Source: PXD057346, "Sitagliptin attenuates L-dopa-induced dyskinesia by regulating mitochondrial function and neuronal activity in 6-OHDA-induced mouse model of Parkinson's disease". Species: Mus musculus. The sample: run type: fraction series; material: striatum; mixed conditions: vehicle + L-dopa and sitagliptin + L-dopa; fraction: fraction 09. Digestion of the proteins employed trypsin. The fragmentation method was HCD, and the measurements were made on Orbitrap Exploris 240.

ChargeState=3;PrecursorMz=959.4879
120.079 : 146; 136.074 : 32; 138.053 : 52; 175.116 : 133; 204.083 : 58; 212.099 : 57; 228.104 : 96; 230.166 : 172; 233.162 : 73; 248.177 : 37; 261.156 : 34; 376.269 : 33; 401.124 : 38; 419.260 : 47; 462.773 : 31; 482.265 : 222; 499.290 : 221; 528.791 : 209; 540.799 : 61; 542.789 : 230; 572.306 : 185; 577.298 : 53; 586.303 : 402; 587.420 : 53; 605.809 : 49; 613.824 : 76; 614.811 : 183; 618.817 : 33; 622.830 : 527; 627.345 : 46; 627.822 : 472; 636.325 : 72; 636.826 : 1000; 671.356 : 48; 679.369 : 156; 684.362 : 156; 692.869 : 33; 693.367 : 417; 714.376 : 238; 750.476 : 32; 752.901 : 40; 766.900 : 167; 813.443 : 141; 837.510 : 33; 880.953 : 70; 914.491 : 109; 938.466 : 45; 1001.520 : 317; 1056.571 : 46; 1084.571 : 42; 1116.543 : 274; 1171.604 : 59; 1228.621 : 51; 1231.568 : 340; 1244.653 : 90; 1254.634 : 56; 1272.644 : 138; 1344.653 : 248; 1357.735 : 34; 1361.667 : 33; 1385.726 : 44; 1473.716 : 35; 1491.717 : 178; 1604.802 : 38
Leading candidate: [+229.1629]-K[+229.1629]YSSC[+57.0215]STIFLDDSTVSQPNLR
Confidence: 99%
Chemical formula: C119[13C]8H204N30[15N]2O41S
Calculated mass: 2875.4792 Da
Matched intensity: 77%
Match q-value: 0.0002
Assignments:
| m/z | ion |
|---|---|
| 120.079 | imm. F |
| 136.074 | imm. Y |
| 175.116 | y1 |
| 212.099 | internal PN |
| 230.166 | tag ion |
| 233.162 | internal IF-CO |
| 261.156 | internal IF |
| 419.260 | b3(2+) |
| 462.773 | b4(2+) |
| 482.265 | y4-NH3 |
| 499.290 | y4 |
| 542.789 | b5(2+) |
| 577.298 | b6-H2O(2+) |
| 586.303 | b6(2+) |
| 587.420 | b1 |
| 627.345 | y5 |
| 627.822 | b7-H2O(2+) |
| 636.826 | b7(2+) |
| 684.362 | b8-H2O(2+) |
| 693.367 | b8(2+) |
| 714.376 | y6 |
| 750.476 | b2 |
| 766.900 | b9(2+) |
| 813.443 | y7 |
| 837.510 | b3 |
| 880.953 | b11(2+) |
| 914.491 | y8 |
| 938.466 | b12(2+) |
| 1001.520 | y9 |
| 1056.571 | a5 |
| 1084.571 | b5 |
| 1116.543 | y10 |
| 1171.604 | b6 |
| 1231.568 | y11 |
| 1244.653 | a7 |
| 1254.634 | b7-H2O |
| 1272.644 | b7 |
| 1344.653 | y12 |
| 1357.735 | a8 |
| 1385.726 | b8 |
| 1473.716 | y13-H2O |
| 1491.717 | y13 |
| 1604.802 | y14 |